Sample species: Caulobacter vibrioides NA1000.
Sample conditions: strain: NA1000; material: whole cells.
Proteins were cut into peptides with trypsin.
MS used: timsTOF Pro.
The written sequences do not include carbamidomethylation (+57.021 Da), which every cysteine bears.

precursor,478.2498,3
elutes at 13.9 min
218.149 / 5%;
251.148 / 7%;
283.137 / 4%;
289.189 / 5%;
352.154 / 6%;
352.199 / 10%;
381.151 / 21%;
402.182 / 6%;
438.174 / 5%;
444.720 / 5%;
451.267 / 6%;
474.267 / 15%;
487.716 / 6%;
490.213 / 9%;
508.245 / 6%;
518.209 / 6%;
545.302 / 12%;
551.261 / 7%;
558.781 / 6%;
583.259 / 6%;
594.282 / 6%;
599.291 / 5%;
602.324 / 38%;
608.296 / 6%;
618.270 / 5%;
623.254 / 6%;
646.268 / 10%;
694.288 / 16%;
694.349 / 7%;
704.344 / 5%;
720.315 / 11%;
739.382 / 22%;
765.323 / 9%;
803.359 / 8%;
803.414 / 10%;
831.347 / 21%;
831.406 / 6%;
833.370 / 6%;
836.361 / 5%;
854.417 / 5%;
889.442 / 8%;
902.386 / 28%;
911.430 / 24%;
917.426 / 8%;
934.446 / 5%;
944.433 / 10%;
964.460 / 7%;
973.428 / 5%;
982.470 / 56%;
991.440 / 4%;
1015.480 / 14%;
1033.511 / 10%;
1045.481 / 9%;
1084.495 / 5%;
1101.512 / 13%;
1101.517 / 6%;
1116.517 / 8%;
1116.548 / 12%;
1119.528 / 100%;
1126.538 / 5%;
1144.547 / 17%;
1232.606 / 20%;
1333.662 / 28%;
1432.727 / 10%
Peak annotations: 218.149 y2 | 289.189 y3 | 474.267 y5 | 545.302 y6 | 602.324 y7 | 739.382 y8 | 854.417 y9 | 911.430 y10 | 982.470 y11 | 1119.528 y12 | 1232.606 y13 | 1333.662 y14 | 451.267 b4 | 694.349 b7 | 831.406 b8 | 444.720 b9++ | 1144.547 b12 | 608.296 b13++ | 964.460 y11-H2O | 1101.517 y12-H2O | 551.261 y12-H2O++ | 1126.538 b12-H2O | 599.291 b13-H2O++ | 803.414 a8 | 1116.548 a12 | 1432.727 p | 251.148 int. IH | 352.199 int. TIH | 381.151 int. HAGD
Proposed sequence: VTIHAGDHGAGQAAK
Match confidence: 99%
Modified residues: none
Chemical formula: C60H97N21O20
Calculated mass: 1431.7219 Da
Precursor mass error: +4.0 ppm
Cleavages seen: 12 of 14
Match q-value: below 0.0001
Neutral mass: 1431.728 Da
Order not fixed by the main ion series: G11-Q12, A14-K15